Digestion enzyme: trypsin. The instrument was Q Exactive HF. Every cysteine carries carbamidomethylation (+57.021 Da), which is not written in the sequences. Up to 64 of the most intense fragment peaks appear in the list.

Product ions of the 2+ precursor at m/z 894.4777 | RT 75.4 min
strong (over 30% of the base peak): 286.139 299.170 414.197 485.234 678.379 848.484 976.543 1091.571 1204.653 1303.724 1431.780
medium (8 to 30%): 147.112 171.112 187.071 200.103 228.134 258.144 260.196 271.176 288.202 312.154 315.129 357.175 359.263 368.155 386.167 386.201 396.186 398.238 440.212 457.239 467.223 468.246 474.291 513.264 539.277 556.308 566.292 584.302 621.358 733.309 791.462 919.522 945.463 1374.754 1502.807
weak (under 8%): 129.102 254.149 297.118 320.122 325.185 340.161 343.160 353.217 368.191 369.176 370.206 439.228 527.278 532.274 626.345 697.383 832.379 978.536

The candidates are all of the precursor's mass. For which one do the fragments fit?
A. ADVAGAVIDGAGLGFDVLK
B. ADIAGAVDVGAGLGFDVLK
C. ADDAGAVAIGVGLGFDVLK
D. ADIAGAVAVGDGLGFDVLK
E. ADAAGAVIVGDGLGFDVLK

A, namely ADVAGAVIDGAGLGFDVLK. b and y ions matched to peaks: 23 for A, 11 for B, 9 for C, 9 for D and 10 for E.

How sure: firm
Peak assignments: 129.102 = y1-H2O | 147.112 = y1 | 171.112 = int VA | 187.071 = b2 | 200.103 = int AGA | 228.134 = int VAG | 258.144 = a3 | 260.196 = y2 | 286.139 = b3 | 299.170 = int VAGA | 320.122 = int GFD | 343.160 = int DVAG | 357.175 = b4 | 359.263 = y3 | 386.201 = a5 | 396.186 = b5-H2O | 414.197 = b5 | 457.239 = a6 | 467.223 = b6-H2O | 474.291 = y4 | 485.234 = b6 | 556.308 = a7 | 566.292 = b7-H2O | 584.302 = b7 | 621.358 = y5 | 678.379 = y6 | 697.383 = b8 | 791.462 = y7 | 848.484 = y8 | 919.522 = y9 | 976.543 = y10 | 1091.571 = y11 | 1204.653 = y12 | 1303.724 = y13 | 1374.754 = y14 | 1431.780 = y15 | 1502.807 = y16